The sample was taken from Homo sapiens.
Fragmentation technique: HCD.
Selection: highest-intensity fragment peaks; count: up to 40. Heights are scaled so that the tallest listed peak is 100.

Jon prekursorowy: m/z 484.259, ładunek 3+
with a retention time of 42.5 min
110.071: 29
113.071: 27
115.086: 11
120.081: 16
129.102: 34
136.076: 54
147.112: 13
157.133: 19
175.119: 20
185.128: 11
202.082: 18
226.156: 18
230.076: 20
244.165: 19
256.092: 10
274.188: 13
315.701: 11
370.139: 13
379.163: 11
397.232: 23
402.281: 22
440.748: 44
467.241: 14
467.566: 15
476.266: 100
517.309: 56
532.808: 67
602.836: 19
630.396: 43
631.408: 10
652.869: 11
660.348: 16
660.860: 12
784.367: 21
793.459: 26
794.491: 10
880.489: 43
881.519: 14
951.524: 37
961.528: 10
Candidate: NDR(cit)LASYLDKVR (confident)
Bond coverage: 10 of 11 | Residues whose order the peaks leave open: N1-D2
What each peak is: 175.119 (y1), 274.188 (y2), 402.281 (y3), 517.309 (y4), 630.396 (y5), 315.701 (y5(2+)), 793.459 (y6), 397.232 (y6(2+)), 880.489 (y7), 440.748 (y7(2+)), 951.524 (y8), 476.266 (y8(2+)), 532.808 (y9(2+)), 230.076 (b2), 602.836 (y10-NH3(2+)), 660.348 (y11-NH3(2+)), 370.139 (b3-NH3), 202.082 (a2), 157.133 (LA-CO internal), 185.128 (LA internal), 136.076 (immonium Y)